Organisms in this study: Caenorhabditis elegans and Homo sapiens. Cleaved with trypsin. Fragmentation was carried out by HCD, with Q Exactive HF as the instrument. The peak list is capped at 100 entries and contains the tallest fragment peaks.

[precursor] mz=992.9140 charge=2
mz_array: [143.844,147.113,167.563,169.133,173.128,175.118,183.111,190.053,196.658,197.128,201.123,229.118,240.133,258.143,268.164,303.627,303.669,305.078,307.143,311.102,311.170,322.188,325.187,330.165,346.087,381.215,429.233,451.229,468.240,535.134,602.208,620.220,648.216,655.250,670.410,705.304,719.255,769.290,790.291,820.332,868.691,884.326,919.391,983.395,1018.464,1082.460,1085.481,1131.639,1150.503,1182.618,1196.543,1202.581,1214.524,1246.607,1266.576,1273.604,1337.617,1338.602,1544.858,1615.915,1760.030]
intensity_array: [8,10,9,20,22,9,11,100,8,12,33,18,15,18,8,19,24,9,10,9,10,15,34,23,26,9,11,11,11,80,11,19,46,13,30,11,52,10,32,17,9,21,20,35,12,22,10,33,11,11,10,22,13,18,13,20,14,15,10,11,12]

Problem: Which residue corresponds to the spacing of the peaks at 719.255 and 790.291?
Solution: Between the peaks lies a gap of 71.036, matching alanine (A), for which the residue mass is 71.037.

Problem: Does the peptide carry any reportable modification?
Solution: The answer is yes: acetylation on the N-terminus, oxidation on M1, oxidation on M16 and carbamidomethylation on C17.

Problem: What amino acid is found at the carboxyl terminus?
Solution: The residue is lysine (K).

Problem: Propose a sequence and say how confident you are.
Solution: [+42.0106]-M[+15.9949]DDDIAALVVDNGSGM[+15.9949]C[+57.0215]K
Est. probability: 99%

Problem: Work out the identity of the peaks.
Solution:
* 190.053 = b1
* 535.134 = b4
* 719.255 = b6
* 648.216 = b5
* 983.395 = y9
* 790.291 = b7
* 346.087 = DDD internal
* 1082.460 = y10
* 1202.581 = y12-CH4SO
* 884.326 = y8
* 919.391 = y9-CH4SO
* 620.220 = a5
* 1337.617 = y13
* 1266.576 = y12
* 655.250 = y6
* 1018.464 = y10-CH4SO
* 769.290 = y7
* 307.143 = y2
* 147.113 = y1
* 305.078 = b2

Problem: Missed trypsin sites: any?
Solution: No.